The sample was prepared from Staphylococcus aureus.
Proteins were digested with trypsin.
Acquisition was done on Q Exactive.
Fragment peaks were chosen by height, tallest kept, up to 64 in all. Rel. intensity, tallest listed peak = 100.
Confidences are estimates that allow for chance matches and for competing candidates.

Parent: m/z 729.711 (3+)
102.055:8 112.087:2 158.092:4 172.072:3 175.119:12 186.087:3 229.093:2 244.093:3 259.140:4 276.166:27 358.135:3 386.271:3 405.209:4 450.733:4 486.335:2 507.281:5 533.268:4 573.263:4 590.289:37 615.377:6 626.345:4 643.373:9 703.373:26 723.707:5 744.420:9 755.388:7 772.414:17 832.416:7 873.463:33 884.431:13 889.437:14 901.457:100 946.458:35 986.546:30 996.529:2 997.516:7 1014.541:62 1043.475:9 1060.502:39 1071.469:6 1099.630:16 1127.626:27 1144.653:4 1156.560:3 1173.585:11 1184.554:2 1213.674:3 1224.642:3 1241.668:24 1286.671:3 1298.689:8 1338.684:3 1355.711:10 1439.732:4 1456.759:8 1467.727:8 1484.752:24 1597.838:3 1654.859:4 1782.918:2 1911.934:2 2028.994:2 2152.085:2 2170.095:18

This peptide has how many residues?
The peptide has 17 residues.

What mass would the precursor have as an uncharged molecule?
(m/z − 1.00728) × 3 = 2186.111 Da.

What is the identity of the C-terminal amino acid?
Arginine (R)

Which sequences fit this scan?
(tmt)-RQEEELLNGGEIGQETR (very high, 99%)

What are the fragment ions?
102.055	Imm-E
112.087	Imm-R-NH3
158.092	y1-NH3+
172.072	internal-NG
175.119	y1+
186.087	internal-GQ
229.093	internal-NGG
244.093	internal-GGE
259.140	y2-NH3+
276.166	y2+
358.135	internal-NGGE
386.271	b1+
405.209	y3+
486.335	a2+
533.268	y4+
573.263	y5-NH3+
590.289	y5+
615.377	a3+
626.345	b3-NH3+
643.373	b3+
703.373	y6+
723.707	precursor-H2O+++
744.420	a4+
755.388	b4-NH3+
772.414	b4+
832.416	y7+
873.463	a5+
884.431	b5-NH3+
889.437	y8+
901.457	b5+
946.458	y9+
986.546	a6+
996.529	b6-H2O+
997.516	b6-NH3+
1014.541	b6+
1043.475	y10-NH3+
1060.502	y10+
1099.630	a7+
1127.626	b7+
1156.560	y11-NH3+
1173.585	y11+
1213.674	a8+
1224.642	b8-NH3+
1241.668	b8+
1286.671	y12+
1298.689	b9+
1338.684	b10-NH3+
1355.711	b10+
1456.759	a11+
1467.727	b11-NH3+
1484.752	b11+
1597.838	b12+
1654.859	b13+
1782.918	b14+

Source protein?
Aspartyl/glutamyl-tRNA(Asn/Gln) amidotransferase subunit B (gatB, P64201), residues 230 to 246.

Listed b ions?
b1, b3, b4, b5, b6, b7, b8, b9, b10, b11, b12, b13 and b14.

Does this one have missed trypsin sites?
1, C-terminal to R1.